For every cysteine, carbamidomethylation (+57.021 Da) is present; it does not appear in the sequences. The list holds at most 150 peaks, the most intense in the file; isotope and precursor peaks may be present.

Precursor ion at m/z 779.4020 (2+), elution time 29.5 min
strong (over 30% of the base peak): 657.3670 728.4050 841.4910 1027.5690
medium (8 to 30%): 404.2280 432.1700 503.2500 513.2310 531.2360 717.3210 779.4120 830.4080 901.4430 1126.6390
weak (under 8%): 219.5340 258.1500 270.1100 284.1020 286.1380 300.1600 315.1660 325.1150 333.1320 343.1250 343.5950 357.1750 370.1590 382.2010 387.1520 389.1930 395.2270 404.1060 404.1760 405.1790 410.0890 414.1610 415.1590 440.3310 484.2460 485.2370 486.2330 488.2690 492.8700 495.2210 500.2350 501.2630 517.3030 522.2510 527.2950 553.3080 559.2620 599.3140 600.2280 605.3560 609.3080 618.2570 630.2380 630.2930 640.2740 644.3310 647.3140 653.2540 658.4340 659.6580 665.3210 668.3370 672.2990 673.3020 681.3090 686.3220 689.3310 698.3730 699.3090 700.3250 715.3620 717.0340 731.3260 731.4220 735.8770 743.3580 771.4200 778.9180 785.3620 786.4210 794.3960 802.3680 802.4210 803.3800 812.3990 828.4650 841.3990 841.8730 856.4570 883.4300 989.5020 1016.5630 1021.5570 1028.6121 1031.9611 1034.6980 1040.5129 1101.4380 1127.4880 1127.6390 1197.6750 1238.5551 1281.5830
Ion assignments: {"404.23": "y(4)", "657.37": "y(7) +PGV", "728.41": "y(8) +A", "841.49": "y(9) +L", "1027.57": "y(10) +W", "1126.64": "y(11) +V", "1197.68": "y(12) +A", "432.17": "b(5)", "531.24": "b(6) +V", "717.32": "b(7) +W", "830.41": "b(8) +L", "901.44": "b(9) +A", "698.37": "y(14)-H2O++", "343.13": "b(4)-H2O", "414.16": "b(5)-H2O", "513.23": "b(6)-H2O", "699.31": "b(7)-H2O", "812.40": "b(8)-H2O", "883.43": "b(9)-H2O", "404.18": "a(5)", "503.25": "a(6)", "689.33": "a(7)", "486.23": "EAVW internal", "1127.64": "y(11) M+1"}
Plausible peptides:
1. SGSEAVWLAPGVTAGR (prob. 0.99)
Elemental formula: C68H108N20O22
Explained intensity: 65%
Precursor neutral mass: 1556.789 Da

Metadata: organism=Nicotiana benthamiana. The study searches for host protein partners of the beet necrotic yellow vein virus silencing suppressor p14 in Nicotiana benthamiana leaves. Partners were captured by anti-Flag immunoprecipitation of transiently expressed Flag-p14 (against untagged p14) and by TurboID proximity labelling of TurboID-EYFP-p14 (against TurboID-EYFP), three biological replicates per construct, followed by LC-MS/MS. Sample conditions: material: leaf; treatment: TurboID-EYFP-p14 (bait); extract: streptavidin enrichment of biotinylated proteins; dose: 200 µM biotin; time: 40 h post-infiltration plus 6 h biotin; method: timsTOF Pro 2, DDA. The proteins were cleaved with trypsin.